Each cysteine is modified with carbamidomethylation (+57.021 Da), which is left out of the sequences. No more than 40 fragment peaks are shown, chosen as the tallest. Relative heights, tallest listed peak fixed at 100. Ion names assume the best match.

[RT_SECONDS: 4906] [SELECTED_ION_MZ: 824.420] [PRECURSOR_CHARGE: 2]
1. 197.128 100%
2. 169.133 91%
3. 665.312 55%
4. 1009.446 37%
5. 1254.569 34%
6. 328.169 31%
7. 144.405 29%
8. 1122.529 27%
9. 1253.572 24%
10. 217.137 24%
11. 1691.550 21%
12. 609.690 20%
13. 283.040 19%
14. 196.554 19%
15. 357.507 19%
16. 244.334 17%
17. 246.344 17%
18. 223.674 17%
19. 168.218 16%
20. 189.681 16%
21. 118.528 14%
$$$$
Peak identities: y5 665.31, y8 1009.45, y9 1122.53, y10 1253.57, PVM internal 328.17, y10 iso1 1254.57
Top hit: VVPVMIDQTPEEYK
Match probability: 90%
Lower-ranked matches: none close
Elemental formula: C74H118N16O24S
Theoretical neutral mass: 1646.8226 Da
Explained intensity: 32%
Cleavages seen: 4 of 13
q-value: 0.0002
Species: Sparus aurata

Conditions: The sample originates from Sparus aurata. Sample details: material: liver; trial: net handling; time: 45 days. The proteins underwent trypsin digestion. MS instrument: Q Exactive.